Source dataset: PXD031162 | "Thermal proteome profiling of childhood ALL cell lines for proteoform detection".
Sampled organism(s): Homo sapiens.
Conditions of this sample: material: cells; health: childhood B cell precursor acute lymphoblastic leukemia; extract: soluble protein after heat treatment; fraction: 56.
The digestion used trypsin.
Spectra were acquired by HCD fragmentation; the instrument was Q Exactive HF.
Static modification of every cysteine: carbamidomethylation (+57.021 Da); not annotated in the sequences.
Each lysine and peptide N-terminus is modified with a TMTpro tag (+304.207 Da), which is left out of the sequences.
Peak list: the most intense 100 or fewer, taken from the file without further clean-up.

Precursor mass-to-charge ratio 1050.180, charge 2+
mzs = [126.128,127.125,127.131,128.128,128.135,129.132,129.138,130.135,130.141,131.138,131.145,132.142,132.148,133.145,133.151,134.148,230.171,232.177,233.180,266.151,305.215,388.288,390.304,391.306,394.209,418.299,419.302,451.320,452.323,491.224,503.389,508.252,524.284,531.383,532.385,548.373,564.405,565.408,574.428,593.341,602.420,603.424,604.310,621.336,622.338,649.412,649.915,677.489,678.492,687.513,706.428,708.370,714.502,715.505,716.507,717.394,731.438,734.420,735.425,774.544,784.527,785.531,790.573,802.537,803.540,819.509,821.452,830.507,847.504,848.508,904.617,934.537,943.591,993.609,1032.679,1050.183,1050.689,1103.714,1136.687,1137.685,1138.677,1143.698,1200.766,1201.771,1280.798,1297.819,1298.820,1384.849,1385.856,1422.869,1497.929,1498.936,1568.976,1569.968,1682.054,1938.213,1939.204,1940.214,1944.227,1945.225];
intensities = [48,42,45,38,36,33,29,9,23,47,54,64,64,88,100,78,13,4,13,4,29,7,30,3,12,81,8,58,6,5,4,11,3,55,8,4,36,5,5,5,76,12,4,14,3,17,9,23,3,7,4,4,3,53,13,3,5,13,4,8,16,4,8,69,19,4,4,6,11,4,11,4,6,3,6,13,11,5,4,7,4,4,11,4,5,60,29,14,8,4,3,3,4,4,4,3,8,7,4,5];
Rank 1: ILALSPPAQNLLLK (0.99)
Modifications: only the fixed ones
Chemical formula: C86[13C]14H173N19[15N]4O24
Calculated monoisotopic mass: 2098.3375 Da
Bond coverage: 13 of 13
Species: Homo sapiens
Neutral mass: 2098.345 Da
Identified fragments: 451.320 y1, 564.405 y2, 677.489 y3, 790.573 y4, 904.617 y5, 1032.679 y6, 1103.714 y7, 1200.766 y8, 1297.819 y9, 649.412 y9²⁺, 1384.849 y10, 1497.929 y11, 1568.976 y12, 1682.054 y13, 418.299 b1, 531.383 b2, 602.420 b3, 715.505 b4, 802.537 b5, 1422.869 b11, 1280.798 y9-NH3, 784.527 b5-H2O, 390.304 a1, 503.389 a2, 574.428 a3, 687.513 a4, 774.544 a5, 1050.183 precursor²⁺, 266.151 internal PPA, 394.209 internal PPAQ, 508.252 internal PPAQN, 524.284 internal PAQNL, 621.336 internal PPAQNL, 305.215 whole tag, 126.128 reporter ion, 127.125 reporter ion, 127.131 reporter ion, 128.128 reporter ion, 128.135 reporter ion, 129.132 reporter ion, 129.138 reporter ion, 130.135 reporter ion, 130.141 reporter ion, 131.138 reporter ion, 131.145 reporter ion, 132.142 reporter ion, 132.148 reporter ion, 133.145 reporter ion, 133.151 reporter ion, 134.148 reporter ion, 391.306 a1 isotope, 419.302 b1 isotope, 452.323 y1 isotope, 532.385 b2 isotope, 565.408 y2 isotope, 603.424 b3 isotope, 622.338 internal PPAQNL isotope, 649.915 y9²⁺ isotope, 678.492 y3 isotope, 716.507 b4 isotope, 785.531 b5-H2O isotope, 803.540 b5 isotope, 1050.689 precursor²⁺ isotope, 1201.771 y8 isotope, 1298.820 y9 isotope, 1385.856 y10 isotope, 1498.936 y11 isotope, 1569.968 y12 isotope